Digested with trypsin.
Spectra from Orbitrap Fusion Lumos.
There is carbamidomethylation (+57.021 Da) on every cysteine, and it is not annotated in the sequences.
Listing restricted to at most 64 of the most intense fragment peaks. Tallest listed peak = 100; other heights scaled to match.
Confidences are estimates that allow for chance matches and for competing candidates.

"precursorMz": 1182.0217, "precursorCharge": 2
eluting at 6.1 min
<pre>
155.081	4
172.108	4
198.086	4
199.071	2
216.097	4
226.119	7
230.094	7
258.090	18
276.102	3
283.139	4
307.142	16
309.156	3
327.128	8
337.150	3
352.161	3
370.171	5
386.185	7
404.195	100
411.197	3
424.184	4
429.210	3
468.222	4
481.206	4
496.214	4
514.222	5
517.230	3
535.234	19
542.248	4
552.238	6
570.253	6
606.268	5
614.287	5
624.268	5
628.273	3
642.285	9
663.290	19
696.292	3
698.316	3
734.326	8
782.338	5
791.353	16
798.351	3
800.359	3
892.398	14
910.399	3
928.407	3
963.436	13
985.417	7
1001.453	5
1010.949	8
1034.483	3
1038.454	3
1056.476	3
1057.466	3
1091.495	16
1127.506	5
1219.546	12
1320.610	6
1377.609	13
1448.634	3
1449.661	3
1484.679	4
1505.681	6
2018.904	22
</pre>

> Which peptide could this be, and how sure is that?
- AGSEPGAGSGSGAGTGAGAATGAGAMPCK: 99%

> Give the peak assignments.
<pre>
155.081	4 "int(PG)"
172.108	4 "none"
198.086	4 "b3-18"
199.071	2 "none"
216.097	4 "b3"
226.119	7 "int(PGA)"
230.094	7 "int(PC-28)"
258.090	18 "int(PC)"
276.102	3 "none"
283.139	4 "int(PGAG)"
307.142	16 "y2"
309.156	3 "none"
327.128	8 "b4-18"
337.150	3 "none"
352.161	3 "none"
370.171	5 "int(PGAGS)"
386.185	7 "y3-18"
404.195	100 "y3"
411.197	3 "none"
424.184	4 "b5-18"
429.210	3 "none"
468.222	4 "none"
481.206	4 "b6-18"
496.214	4 "none"
514.222	5 "none"
517.230	3 "none"
535.234	19 "y4"
542.248	4 "none"
552.238	6 "b7-18"
570.253	6 "b7"
606.268	5 "y5"
614.287	5 "none"
624.268	5 "none"
628.273	3 "none"
642.285	9 "none"
663.290	19 "y6"
696.292	3 "b9-18"
698.316	3 "none"
734.326	8 "y7"
782.338	5 "none"
791.353	16 "y8"
798.351	3 "none"
800.359	3 "none"
892.398	14 "y9"
910.399	3 "none"
928.407	3 "none"
963.436	13 "y10"
985.417	7 "none"
1001.453	5 "y25-17^2+"
1010.949	8 "none"
1034.483	3 "y11"
1038.454	3 "none"
1056.476	3 "none"
1057.466	3 "none"
1091.495	16 "y12"
1127.506	5 "none"
1219.546	12 "y14"
1320.610	6 "y15"
1377.609	13 "y16"
1448.634	3 "y17"
1449.661	3 "none"
1484.679	4 "none"
1505.681	6 "y18"
2018.904	22 "y25"
</pre>

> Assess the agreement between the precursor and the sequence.
theoretical_mz=1182.0212; error=+0.5 ppm.

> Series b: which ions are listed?
b3 and b7.

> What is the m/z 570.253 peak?
The peak at m/z 570.253 comes from b7, that is, the first 7 residues (AGSEPGA), charge 1+.

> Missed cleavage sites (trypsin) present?
Zero.